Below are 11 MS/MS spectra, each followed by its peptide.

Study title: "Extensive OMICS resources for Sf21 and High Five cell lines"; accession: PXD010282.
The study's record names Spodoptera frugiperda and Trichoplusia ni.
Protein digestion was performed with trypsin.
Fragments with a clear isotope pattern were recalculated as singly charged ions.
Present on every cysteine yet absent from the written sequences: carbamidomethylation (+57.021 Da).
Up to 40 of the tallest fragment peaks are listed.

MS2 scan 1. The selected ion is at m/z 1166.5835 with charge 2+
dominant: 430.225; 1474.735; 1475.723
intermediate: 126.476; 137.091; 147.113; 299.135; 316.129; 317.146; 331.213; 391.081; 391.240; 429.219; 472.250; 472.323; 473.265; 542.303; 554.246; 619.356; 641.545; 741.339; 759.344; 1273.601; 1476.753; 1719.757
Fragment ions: 147.113: y1 | 391.240: y3 | 619.356: y5 | 1474.735: y13 | 317.146: b3 | 430.225: b4 | 759.344: b7 | 299.135: b3-H2O | 741.339: b7-H2O
Call: STQIEEAVGNLELDDVDILMK (90%)

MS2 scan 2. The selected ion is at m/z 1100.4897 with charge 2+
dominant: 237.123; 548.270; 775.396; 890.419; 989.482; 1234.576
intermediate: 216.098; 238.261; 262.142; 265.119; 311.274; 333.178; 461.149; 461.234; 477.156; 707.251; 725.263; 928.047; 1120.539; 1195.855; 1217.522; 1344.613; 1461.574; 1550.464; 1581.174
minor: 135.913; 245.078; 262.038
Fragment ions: 262.142: y2 | 333.178: y3 | 461.234: y4 | 548.270: y5 | 775.396: y8 | 890.419: y9 | 989.482: y10 | 1120.539: y11 | 1234.576: y12 | 265.119: b2 | 725.263: b6 | 1344.613: y13-H2O | 707.251: b6-H2O | 237.123: a2 | 216.098: internal-SQ | 245.078: internal-DE | 461.149: internal-TDED
Call: TYTDEDLQNMVDGGLSQADK (99%)

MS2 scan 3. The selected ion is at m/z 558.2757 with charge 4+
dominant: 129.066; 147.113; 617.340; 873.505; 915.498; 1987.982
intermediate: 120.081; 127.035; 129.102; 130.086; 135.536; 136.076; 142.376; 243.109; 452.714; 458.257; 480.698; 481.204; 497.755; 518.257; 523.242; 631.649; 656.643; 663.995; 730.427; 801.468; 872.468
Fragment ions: 147.113: y1 | 617.340: y5 | 730.427: y6 | 801.468: y7 | 915.498: y8 | 458.257: y8^2 | 1987.982: y17 | 497.755: y17^4 | 129.066: b2 | 243.109: b3 | 129.102: y1-H2O | 130.086: y1-NH3 | 136.076: Imm-Y
Call: GANPM[+15.9949]LKDDEDLNAIHYAVK (90%)

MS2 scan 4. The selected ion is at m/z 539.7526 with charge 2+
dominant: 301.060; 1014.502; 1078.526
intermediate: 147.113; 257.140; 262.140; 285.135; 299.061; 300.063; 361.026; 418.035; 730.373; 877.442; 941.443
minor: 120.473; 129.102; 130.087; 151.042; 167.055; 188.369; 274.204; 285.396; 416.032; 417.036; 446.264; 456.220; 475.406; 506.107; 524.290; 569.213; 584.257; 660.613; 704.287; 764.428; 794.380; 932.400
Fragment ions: 147.113: y1 | 262.140: y2 | 446.264: y4 | 794.380: y7 | 941.443: y8 | 285.135: b2 | 704.287: b6 | 932.400: b8 | 129.102: y1-H2O | 130.087: y1-NH3 | 730.373: y7-CH4SO | 877.442: y8-CH4SO | 257.140: a2
Call: HFNM[+15.9949]SALDK (99%)

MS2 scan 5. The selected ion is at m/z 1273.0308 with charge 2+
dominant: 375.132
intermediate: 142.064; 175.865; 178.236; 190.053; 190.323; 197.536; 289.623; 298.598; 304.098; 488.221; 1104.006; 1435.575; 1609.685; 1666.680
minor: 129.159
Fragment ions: 1435.575: y13 | 1666.680: y16 | 190.053: b1 | 304.098: b2 | 375.132: b3 | 488.221: b4
Call: [+42.0106]-M[+15.9949]NALLDYGSSSSGSEEESTEHEK (90%)

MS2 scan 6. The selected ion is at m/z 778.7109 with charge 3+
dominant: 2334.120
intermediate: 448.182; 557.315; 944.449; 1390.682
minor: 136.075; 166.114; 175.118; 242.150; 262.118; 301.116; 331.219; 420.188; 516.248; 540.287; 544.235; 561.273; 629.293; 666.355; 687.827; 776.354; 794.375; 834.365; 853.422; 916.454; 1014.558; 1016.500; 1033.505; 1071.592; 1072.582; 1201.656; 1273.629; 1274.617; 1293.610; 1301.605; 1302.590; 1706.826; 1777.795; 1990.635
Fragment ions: 175.118: y1 | 331.219: y2 | 166.114: y2^2 | 557.315: y4 | 1033.505: y8 | 1293.610: y10 | 1390.682: y11 | 853.422: y14^2 | 629.293: b5 | 776.354: b6 | 944.449: b8 | 1301.605: b11 | 1777.795: b15 | 540.287: y4-NH3 | 1016.500: y8-NH3 | 561.273: b10-NH3^2 | 916.454: a8 | 2334.120: p | 136.075: Imm-Y
Call: IERDDFPAPPYPYTDPERR (90%)

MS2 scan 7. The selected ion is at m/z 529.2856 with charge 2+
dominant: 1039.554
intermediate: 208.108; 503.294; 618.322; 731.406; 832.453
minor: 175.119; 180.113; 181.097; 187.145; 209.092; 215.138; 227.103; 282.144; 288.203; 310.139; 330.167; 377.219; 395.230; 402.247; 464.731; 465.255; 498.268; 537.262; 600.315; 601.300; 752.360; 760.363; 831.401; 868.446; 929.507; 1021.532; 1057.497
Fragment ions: 175.119: y1 | 288.203: y2 | 402.247: y3 | 503.294: y4 | 618.322: y5 | 731.406: y6 | 832.453: y7 | 929.507: y8 | 465.255: y8^2 | 600.315: y5-H2O | 601.300: y5-NH3 | 208.108: b2-H2O | 209.092: b2-NH3 | 310.139: b3-NH3 | 537.262: b5-H2O | 752.360: b7-H2O | 187.145: internal-TL-CO | 215.138: internal-TL | 330.167: internal-TLD
Call: QPTLDTNLR (99%)

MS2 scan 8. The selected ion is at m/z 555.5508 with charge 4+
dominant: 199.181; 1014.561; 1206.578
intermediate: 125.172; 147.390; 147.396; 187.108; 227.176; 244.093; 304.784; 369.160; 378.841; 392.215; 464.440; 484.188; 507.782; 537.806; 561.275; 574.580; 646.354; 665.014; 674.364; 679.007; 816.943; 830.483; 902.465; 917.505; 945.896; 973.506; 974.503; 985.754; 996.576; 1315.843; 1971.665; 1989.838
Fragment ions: 561.275: y4 | 674.364: y5 | 902.465: y7 | 973.506: y8 | 665.014: y18^3 | 227.176: b2 | 917.505: b9 | 199.181: a2 | 974.503: y8 isotope
Call: LLPTGQVAHDTLADLINYHK (90%)

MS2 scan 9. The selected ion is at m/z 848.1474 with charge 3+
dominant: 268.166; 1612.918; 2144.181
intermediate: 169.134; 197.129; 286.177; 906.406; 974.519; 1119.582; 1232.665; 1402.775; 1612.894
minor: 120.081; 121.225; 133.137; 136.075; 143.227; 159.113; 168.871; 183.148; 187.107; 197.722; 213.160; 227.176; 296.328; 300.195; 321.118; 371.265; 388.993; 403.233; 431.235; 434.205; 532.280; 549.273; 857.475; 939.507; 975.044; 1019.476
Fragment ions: 1119.582: y10 | 1232.665: y11 | 1402.775: y13 | 1612.894: y15 | 857.475: y16^2 | 974.519: y18^2 | 2144.181: y20 | 187.107: b2 | 286.177: b3 | 268.166: b3-H2O | 159.113: a2 | 169.134: internal-PV-CO | 197.129: internal-PV | 213.160: internal-VL | 227.176: internal-LI | 532.280: internal-PVAYT | 120.081: Imm-F | 136.075: Imm-Y
Call: VSVLPVAYTPLGLISEARPEFVGK (90%)

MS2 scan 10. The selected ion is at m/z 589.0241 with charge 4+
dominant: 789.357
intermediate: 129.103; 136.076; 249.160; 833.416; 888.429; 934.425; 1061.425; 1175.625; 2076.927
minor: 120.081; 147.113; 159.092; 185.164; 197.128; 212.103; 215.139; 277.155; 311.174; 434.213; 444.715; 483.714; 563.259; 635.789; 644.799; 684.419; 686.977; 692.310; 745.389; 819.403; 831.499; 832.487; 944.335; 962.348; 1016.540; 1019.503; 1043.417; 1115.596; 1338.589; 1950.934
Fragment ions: 434.213: y3 | 563.259: y4 | 692.310: y5 | 789.357: y6 | 888.429: y7 | 444.715: y7^2 | 1115.596: y9 | 2076.927: y17 | 277.155: b2 | 249.160: a2 | 197.128: internal-VP | 136.076: Imm-Y
Call: YLEESSHYNDVKVPEEMQR (90%)

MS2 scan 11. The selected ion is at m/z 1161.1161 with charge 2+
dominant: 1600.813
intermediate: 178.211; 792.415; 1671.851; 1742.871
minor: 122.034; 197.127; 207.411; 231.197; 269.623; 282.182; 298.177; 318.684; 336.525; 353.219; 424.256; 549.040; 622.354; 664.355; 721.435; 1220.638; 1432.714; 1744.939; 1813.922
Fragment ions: 664.355: y6 | 792.415: y7 | 1220.638: y11 | 1432.714: y13 | 1600.813: y15 | 1671.851: y16 | 1742.871: y17 | 1813.922: y18 | 197.127: b2 | 298.177: b3 | 721.435: b8 | 282.182: internal-PLA | 353.219: internal-PLAA | 424.256: internal-PLAAA
Call: VPTPLAAAPAPDLLSDQPAPHSR (90%)